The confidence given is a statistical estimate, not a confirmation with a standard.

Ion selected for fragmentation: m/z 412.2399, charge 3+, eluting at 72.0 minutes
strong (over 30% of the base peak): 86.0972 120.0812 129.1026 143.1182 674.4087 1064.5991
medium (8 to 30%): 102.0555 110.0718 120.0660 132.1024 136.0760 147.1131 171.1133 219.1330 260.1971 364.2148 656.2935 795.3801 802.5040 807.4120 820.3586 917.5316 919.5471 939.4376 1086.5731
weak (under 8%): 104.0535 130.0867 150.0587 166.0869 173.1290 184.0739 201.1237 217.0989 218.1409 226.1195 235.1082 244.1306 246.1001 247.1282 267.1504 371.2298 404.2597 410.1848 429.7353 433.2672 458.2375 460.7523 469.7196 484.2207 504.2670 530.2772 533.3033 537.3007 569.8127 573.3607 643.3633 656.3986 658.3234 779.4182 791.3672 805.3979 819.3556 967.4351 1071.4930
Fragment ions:
m/z 86.0972: imm L/I
m/z 102.0555: imm E
m/z 120.0812: imm F
m/z 129.1026: y1-H2O
m/z 130.0867: y1-NH3
m/z 143.1182: a2
m/z 147.1131: y1
m/z 171.1133: b2
m/z 244.1306: int. DK
m/z 260.1971: y2
m/z 371.2298: y3-H2O
m/z 573.3607: y5
m/z 656.3986: y6-H2O
m/z 674.4087: y6
m/z 802.5040: y7
m/z 917.5316: y8
m/z 1064.5991: y9
Hits: {"AVFDKTLAELK": "99%"}
Calculated monoisotopic mass: 1233.6969 Da
Error: +0.8 ppm
Matched intensity: 55%
Backbone bonds with an ion: 7 of 10
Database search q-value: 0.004
Protein: Activating transcription factor 7-interacting protein 1 (ATF7IP, Q6VMQ6)
Location: 613-623
Organism: Homo sapiens
Measured neutral mass: 1233.698 Da

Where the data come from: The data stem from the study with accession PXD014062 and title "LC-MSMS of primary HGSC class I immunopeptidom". Organism: Homo sapiens. Recorded for this sample: material: ovarian tumor tissue; clinical group: high-grade serous ovarian carcinoma; extract: MHC class I immunoprecipitated peptides (W6/32). Sample preparation did not include digestion with a protease. Instrument = Q Exactive HF.